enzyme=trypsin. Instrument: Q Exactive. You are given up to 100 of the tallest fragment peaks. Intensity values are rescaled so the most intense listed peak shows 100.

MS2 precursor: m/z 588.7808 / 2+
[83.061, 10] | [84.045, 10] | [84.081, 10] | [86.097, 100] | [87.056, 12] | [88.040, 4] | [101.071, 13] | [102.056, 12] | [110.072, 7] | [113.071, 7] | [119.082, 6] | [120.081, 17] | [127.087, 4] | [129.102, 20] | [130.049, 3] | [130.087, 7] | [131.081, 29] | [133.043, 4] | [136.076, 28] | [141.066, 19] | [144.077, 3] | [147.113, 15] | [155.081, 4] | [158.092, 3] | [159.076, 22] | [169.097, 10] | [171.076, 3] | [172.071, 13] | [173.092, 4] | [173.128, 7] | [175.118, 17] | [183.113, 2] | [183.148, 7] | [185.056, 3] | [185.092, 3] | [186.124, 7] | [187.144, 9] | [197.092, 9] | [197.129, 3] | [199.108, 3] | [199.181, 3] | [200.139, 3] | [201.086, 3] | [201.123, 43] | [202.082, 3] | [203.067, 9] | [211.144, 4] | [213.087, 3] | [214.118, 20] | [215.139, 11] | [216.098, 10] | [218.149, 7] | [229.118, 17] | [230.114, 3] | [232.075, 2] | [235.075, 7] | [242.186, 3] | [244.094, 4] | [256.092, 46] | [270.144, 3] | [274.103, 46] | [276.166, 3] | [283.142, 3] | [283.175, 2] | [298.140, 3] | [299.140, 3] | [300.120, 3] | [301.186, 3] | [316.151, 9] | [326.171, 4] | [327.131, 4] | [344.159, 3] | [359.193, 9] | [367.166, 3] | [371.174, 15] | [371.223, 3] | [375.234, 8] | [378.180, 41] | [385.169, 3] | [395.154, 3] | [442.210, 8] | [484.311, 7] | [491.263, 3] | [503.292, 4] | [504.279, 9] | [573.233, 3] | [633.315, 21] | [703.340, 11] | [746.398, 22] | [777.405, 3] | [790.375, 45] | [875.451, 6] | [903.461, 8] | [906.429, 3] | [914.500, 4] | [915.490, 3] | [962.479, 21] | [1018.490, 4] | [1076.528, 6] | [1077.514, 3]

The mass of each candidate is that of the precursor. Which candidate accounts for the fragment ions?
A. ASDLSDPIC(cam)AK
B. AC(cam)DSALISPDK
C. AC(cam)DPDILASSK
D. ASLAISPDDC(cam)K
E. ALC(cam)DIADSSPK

Pick A, ASDLSDPIC(cam)AK.

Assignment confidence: 99%
Ions assigned: immonium L/I at 86.097 | b3 at 274.103 | b3-H2O at 256.092 | y7 at 790.375 | y2-NH3 at 201.123 | y3 at 378.180 | a2 at 131.081 | b2 at 159.076 | y1-H2O at 129.102 | b2-H2O at 141.066 | int DL at 229.118 | int PIC(cam) at 371.174 | y1 at 147.113 | y6 at 703.340 | immonium K-NH3 at 84.081 | int SDL at 316.151 | int SD at 203.067 | int PIC(cam)A at 442.210 | y8 at 903.461 | int PI-CO at 183.148 | y1-NH3 at 130.087 | y2 at 218.149 | int DPI at 326.171 | y9 at 1018.490 | immonium D at 88.040 | int PI at 211.144 | immonium C(cam) at 133.043 | y4 at 491.263 | int DP at 213.087 | int SD-H2O at 185.056 | y2-H2O at 200.139 | int DP-CO at 185.092 | int SDP at 300.120 | int SDL-H2O at 298.140 | int C(cam)A at 232.075
Likely interfering peptide: VNSELEEVTR, 2+, precursor 588.30. Ions: y1 at 175.118 | b2 at 214.118 | y2 at 276.166 | y3 at 375.234 | y4 at 504.279 | y5 at 633.315 | y6 at 746.398 | y7 at 875.451 | y8 at 962.479